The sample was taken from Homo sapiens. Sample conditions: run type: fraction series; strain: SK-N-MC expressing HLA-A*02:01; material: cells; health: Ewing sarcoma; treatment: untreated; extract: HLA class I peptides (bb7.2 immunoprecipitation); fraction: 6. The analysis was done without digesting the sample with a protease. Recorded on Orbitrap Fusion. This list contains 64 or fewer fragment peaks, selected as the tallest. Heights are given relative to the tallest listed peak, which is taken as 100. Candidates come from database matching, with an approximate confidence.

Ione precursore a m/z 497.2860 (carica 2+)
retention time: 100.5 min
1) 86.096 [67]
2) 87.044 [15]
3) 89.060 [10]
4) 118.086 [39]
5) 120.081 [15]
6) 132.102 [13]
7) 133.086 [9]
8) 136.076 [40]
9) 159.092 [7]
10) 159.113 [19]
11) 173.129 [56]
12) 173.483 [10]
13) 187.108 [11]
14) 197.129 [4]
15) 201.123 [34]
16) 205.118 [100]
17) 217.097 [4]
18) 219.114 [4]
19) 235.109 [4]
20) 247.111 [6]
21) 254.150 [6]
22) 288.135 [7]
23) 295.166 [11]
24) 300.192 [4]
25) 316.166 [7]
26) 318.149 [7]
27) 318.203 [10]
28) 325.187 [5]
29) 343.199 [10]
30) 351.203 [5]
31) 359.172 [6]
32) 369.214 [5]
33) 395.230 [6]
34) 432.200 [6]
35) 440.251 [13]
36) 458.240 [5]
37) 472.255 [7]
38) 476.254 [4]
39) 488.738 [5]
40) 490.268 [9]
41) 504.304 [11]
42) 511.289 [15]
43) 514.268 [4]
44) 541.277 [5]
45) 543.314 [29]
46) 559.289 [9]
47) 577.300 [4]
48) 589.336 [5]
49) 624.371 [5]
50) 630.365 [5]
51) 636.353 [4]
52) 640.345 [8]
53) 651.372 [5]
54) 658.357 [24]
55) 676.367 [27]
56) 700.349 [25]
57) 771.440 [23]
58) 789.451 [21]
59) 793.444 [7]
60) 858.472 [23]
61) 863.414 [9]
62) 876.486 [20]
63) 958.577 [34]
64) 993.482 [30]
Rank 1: SLAAFSVISV
Probability: 99%
Formula: C46H76N10O14; Precursor error: +3.2 ppm; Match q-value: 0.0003; Source protein: Reticulon-3 (RTN3, O95197); Measured neutral mass: 992.557 Da; Order not shown by the fragments: S1-L2
Fragment annotation: 86.096 imm. L/I, 118.086 y(1), 120.081 imm. F, 173.129 a(2), 187.108 y(2)-18, 201.123 b(2), 205.118 y(2), 217.097 int. FS-18, 219.114 int. AF, 235.109 int. FS, 254.150 b(3)-18, 300.192 y(3)-18, 318.203 y(3), 325.187 b(4)-18, 343.199 b(4), 472.255 b(5)-18, 490.268 b(5), 504.304 y(5), 559.289 b(6)-18, 577.300 b(6), 651.372 y(6), 658.357 b(7)-18, 676.367 b(7), 771.440 b(8)-18, 789.451 b(8), 793.444 y(8), 858.472 b(9)-18, 876.486 b(9)